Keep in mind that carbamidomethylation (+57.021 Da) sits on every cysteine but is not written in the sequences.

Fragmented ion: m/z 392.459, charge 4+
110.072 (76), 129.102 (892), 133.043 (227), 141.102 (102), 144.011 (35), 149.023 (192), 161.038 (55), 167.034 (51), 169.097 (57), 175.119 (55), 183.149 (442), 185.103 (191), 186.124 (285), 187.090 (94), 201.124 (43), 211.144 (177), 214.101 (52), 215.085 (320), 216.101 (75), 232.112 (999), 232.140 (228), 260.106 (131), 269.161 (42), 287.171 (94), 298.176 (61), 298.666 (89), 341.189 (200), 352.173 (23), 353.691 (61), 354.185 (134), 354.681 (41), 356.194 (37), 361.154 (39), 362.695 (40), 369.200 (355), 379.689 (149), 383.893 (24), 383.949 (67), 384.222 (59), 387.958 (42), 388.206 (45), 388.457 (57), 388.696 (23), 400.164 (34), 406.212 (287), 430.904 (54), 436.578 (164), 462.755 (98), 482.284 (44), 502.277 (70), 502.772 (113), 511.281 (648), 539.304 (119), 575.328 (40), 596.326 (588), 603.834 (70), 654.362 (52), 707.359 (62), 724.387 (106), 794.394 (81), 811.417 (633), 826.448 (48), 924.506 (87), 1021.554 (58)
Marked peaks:
110.072 → imm(H)
133.043 → a1
175.119 → y1
183.149 → internal PI-CO
185.103 → y3²⁺
186.124 → internal GK
201.124 → internal VT
211.144 → internal PI
232.112 → a2
232.140 → y2
260.106 → b2
269.161 → internal TGK-H2O
287.171 → internal TGK
298.176 → internal PIS
298.666 → y6²⁺
341.189 → y10³⁺
352.173 → y3-NH3
354.185 → y7-NH3²⁺
356.194 → internal QGGI
361.154 → b3
362.695 → y7²⁺
369.200 → y3
384.222 → internal TGKP
387.958 → parent-H2O⁴⁺
388.206 → parent-NH3⁴⁺
388.457 → parent-NH3⁴⁺+i
400.164 → b4-H2O
406.212 → y8²⁺
436.578 → y13³⁺
462.755 → y9²⁺
482.284 → y4
502.277 → y10-H2O²⁺
502.772 → y10-NH3²⁺
511.281 → y10²⁺
539.304 → y5
575.328 → y11²⁺
596.326 → y6
603.834 → y12²⁺
654.362 → y13²⁺
707.359 → y7-NH3
724.387 → y7
794.394 → y8-NH3
811.417 → y8
924.506 → y9
1021.554 → y10
Sequences that fit:
1. CVTGKPISQGGIHGR 0.99
PTMs: only the fixed ones | Calculated monoisotopic mass: 1565.8096 Da | Share of listed intensity explained: 76% | Backbone bonds with an ion: 13 of 14 | Residues whose order the peaks leave open: C1-V2

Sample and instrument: Sample source (organism): Homo sapiens. Experimental condition: run type: fraction series; strain: Hep3B; material: cells; health: hepatocellular carcinoma; method: Q Exactive, data-dependent LC-MS/MS; fraction: fraction 5. MS/MS fragmentation: HCD.